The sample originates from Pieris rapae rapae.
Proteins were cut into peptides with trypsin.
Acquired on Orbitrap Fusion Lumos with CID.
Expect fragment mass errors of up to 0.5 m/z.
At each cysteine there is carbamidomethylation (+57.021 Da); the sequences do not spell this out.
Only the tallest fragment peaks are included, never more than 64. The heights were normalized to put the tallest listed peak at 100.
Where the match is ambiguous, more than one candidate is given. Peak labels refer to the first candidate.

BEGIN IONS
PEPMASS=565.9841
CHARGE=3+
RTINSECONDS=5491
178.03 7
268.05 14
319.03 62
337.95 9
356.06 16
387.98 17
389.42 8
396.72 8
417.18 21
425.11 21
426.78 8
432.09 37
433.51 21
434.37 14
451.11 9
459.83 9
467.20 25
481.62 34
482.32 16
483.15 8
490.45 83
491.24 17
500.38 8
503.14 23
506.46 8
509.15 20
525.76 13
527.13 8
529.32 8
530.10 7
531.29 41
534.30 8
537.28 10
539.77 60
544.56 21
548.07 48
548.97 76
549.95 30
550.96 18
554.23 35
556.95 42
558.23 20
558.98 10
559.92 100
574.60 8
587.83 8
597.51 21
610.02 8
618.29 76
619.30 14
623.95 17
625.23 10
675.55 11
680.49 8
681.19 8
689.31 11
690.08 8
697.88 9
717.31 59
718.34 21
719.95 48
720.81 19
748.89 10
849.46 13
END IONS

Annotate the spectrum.
319.03,y3
432.09,y4
503.14,y5
618.29,y6
717.31,y7
451.11,y9++
719.95,y14++
554.23,b5
433.51,b8++
490.45,b9++
539.77,b10++
597.51,b11++
689.31,b13++
623.95,b12-H2O++
680.49,b13-H2O++
559.92,prec-H2O+++
619.30,y6 iso1
718.34,y7 iso1

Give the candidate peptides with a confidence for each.
QEKPALQALVDAIGSR (confidence 99%)

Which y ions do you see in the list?
y3, y4, y5, y6, y7, y9 and y14.

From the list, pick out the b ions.
b5, b8, b9, b10, b11 and b13.

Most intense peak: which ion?
m/z 559.92 is labelled prec-H2O+++, which refers to the whole peptide after loss of water.